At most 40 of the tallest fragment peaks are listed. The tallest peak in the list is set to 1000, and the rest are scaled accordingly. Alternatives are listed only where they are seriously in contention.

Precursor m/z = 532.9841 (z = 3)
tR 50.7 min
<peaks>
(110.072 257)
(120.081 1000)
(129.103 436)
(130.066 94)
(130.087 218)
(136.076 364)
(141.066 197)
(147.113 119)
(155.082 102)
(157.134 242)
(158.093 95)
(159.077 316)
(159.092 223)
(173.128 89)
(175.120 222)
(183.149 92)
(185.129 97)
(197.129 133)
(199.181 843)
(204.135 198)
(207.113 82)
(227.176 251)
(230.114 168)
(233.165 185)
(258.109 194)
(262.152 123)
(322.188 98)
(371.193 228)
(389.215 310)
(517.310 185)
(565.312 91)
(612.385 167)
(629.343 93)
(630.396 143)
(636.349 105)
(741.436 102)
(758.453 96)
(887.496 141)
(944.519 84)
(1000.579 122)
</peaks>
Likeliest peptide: no peptide assigned
Precursor neutral mass: 1595.930 Da

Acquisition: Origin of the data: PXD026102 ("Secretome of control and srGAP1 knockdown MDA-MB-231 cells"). The origin of the sample is Homo sapiens. Conditions of this sample: strain: MDA-MB-231; material: conditioned medium (secretome); health: breast cancer; time: 48 h conditioning. Digestion enzyme: trypsin. Acquisition instrument: Q Exactive HF.